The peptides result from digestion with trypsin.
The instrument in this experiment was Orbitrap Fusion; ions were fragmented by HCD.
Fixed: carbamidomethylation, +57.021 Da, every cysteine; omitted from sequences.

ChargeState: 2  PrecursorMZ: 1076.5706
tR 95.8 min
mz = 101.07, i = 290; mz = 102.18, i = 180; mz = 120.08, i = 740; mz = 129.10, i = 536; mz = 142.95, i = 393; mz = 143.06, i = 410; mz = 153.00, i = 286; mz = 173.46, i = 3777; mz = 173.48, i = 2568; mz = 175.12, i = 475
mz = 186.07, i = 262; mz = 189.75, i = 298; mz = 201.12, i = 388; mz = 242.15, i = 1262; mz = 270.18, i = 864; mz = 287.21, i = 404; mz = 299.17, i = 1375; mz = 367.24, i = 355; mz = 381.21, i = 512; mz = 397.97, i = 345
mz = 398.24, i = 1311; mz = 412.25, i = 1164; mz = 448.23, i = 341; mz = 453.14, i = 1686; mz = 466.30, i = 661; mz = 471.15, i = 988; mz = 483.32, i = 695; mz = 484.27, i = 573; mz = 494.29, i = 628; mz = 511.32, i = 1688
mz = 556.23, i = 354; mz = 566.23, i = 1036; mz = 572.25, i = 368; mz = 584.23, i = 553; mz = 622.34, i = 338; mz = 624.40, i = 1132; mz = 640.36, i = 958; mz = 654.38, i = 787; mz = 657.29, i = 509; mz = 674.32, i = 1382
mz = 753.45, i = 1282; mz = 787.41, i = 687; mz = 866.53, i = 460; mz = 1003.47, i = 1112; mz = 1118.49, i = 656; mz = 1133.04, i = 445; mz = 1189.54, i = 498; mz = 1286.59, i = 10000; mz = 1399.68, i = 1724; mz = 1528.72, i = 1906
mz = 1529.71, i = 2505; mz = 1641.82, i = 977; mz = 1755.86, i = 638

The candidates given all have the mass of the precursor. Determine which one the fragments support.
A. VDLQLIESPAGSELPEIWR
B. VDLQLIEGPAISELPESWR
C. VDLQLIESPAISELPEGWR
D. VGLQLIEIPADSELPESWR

D, that is, VGLQLIEIPADSELPESWR. Totals of matched b and y ions: 1 for A, 5 for B, 1 for C and 17 for D.

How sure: 0.99
Peak assignments:
- y1, 175.12
- y3, 448.23
- y5, 674.32
- y6, 787.41
- y8, 1003.47
- y9, 1118.49
- y10, 1189.54
- y11, 1286.59
- y12, 1399.68
- y13, 1528.72
- y14, 1641.82
- b3, 270.18
- b4, 398.24
- b5, 511.32
- b6, 624.40
- b7, 753.45
- b8, 866.53
- y5-NH3, 657.29
- b4-NH3, 381.21
- b5-NH3, 494.29
- a2, 129.10
- a5, 483.32
- internal LQ, 242.15
- internal GLQ, 299.17
- internal GLQL, 412.25
- imm Q, 101.07
- y13+i, 1529.71